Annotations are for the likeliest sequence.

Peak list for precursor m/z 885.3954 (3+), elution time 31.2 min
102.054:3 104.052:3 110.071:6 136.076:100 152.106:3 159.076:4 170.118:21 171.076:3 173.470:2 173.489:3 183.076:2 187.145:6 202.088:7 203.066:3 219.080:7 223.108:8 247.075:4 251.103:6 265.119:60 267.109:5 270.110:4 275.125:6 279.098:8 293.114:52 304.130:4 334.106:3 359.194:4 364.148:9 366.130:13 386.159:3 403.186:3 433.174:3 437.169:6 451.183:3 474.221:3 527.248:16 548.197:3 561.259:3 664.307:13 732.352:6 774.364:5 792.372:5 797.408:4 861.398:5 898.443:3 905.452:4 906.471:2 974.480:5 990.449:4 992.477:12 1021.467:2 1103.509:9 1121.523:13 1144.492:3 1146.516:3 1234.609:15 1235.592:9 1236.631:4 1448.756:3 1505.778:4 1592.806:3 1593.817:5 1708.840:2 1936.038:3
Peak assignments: 527.248: y4, 664.307: y5 +H, 792.372: y6 +Q, 905.452: y7 +L, 992.477: y8 +S, 1121.523: y9 +E, 561.259: y9^2, 1234.609: y10 +L, 1448.756: y11 +K(+86.04), 1505.778: y12 +G, 1592.806: y13 +S, 293.114: b2 +YE, 364.148: b3 +A, 451.183: b4 +S, 774.364: y6-H2O, 974.480: y8-H2O, 1103.509: y9-H2O, 433.174: b4-H2O, 265.119: a2, 159.076: internal AS, 203.066: internal SD, 219.080: internal MS, 223.108: internal SY-CO, 247.075: internal DM, 251.103: internal SY, 267.109: internal HE, 275.125: internal HH, 279.098: internal YD, 334.106: internal DMS, 359.194: internal SGK(+86.04), 366.130: internal SYD, 403.186: internal QHH, 437.169: internal ASYD, 474.221: internal DSGK(+86.04), 102.054: immonium E, 104.052: immonium M, 110.071: immonium H, 136.076: immonium Y, 1593.817: y13 13C
Suggested sequence: YEASYDMSDSGK(+86.04)LESLQHHEEL - 90%
Chemical formula: C113H168N28O44S
Calculated monoisotopic mass: 2653.1490 Da
Intensity explained: 80%
Backbone bonds with an ion: 13 of 21
Taxon: Mus musculus
Neutral mass: 2653.164 Da

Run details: The sample was prepared from Mus musculus. Digestion enzyme: trypsin. Mass spectrometer: Q Exactive Plus. Fragmentation method: HCD.